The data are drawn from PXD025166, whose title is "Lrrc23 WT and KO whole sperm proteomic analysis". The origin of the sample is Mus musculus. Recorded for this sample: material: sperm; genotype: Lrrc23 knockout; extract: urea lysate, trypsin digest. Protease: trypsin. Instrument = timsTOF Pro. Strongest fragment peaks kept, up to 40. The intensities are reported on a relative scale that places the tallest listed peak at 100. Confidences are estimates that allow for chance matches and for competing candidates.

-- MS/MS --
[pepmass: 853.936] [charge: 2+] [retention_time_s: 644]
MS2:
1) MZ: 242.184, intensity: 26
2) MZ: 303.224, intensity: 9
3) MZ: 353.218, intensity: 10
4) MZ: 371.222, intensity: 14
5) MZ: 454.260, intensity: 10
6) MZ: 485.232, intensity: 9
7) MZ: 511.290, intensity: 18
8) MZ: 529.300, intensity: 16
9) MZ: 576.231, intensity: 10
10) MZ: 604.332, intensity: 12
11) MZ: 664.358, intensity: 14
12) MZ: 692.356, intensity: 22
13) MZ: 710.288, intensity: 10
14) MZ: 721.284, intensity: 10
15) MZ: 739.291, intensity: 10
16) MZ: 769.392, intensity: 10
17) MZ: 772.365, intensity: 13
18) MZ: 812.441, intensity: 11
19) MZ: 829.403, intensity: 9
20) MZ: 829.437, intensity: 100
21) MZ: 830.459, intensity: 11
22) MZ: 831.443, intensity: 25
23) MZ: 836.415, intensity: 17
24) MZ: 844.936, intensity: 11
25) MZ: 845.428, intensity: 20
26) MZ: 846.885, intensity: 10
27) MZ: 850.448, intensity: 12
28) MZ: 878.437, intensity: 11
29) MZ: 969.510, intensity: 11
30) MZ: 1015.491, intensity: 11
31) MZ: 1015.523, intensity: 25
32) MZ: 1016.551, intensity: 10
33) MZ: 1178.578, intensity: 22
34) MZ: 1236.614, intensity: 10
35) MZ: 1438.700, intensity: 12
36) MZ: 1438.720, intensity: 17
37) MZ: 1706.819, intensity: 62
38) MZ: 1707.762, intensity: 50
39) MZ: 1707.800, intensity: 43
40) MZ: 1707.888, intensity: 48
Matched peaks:
829.437,y8
1015.523,y9 +W
1178.578,y10 +Y
371.222,b3 +[+57.0215]-VLT
529.300,b5 +TG
692.356,b6 +Y
878.437,b7 +W
353.218,b3-H2O
454.260,b4-H2O
511.290,b5-H2O
242.184,a2
844.936,precursor-H2O^2+
845.428,precursor-NH3^2+
485.232,internal PTQSA
Candidate: [+57.0215]-VLTTGYWPTQSATPK
Confidence in the match: toss-up, 40%